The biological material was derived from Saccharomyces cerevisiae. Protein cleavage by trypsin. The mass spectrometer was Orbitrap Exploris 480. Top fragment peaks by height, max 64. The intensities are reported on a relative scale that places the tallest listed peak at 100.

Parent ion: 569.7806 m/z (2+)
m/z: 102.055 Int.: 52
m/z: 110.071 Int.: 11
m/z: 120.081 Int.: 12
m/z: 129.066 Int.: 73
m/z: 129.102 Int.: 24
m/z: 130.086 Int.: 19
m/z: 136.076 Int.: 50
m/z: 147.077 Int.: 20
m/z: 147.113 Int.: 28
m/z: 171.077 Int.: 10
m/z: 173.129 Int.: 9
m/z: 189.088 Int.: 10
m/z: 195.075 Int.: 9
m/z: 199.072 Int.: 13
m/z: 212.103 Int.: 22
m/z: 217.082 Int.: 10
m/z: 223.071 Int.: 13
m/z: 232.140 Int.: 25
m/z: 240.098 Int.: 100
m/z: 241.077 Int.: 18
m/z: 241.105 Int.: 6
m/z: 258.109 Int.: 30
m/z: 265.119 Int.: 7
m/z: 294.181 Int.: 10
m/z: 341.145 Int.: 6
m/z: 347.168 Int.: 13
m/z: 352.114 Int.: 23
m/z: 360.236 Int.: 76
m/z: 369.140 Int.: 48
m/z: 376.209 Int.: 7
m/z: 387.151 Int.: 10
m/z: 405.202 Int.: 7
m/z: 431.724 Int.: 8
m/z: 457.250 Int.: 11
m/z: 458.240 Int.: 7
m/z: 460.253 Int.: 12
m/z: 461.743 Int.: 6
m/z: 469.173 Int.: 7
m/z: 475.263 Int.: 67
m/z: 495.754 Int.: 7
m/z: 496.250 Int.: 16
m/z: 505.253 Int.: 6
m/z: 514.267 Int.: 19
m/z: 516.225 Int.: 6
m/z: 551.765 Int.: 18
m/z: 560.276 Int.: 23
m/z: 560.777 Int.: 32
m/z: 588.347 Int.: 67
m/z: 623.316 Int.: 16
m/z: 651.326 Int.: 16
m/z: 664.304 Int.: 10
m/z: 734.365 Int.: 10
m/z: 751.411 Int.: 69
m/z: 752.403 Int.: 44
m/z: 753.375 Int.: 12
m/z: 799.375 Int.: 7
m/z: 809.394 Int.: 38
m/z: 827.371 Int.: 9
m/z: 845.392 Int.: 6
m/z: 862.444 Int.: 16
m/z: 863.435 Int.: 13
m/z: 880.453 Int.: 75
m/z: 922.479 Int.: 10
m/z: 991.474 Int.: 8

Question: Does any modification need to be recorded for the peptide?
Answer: No.

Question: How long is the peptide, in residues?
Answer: Peptide length = 10 residues.

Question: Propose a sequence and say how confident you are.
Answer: {"ESLGTHGYFK": 0.99}

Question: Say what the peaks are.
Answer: 102.06 a1 | 136.08 imm. Y | 809.39 y7 | 560.78 prec-H2O(2+) | 147.11 y1 | 129.10 y1-H2O | 130.09 y1-NH3 | 514.27 y4 | 651.33 y5 | 496.25 y9-H2O(2+) | 199.07 b2-H2O | 120.08 imm. F | 110.07 imm. H | 457.25 y3 | 734.37 y6-H2O | 664.30 b7-H2O | 217.08 b2 | 922.48 y8 | 189.09 a2 | 294.18 y2 | 827.37 b8-H2O | 405.20 y7(2+) | 461.74 y8(2+)

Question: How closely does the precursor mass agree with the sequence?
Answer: Theoretical m/z = 569.7800, thus error = +1.0 ppm.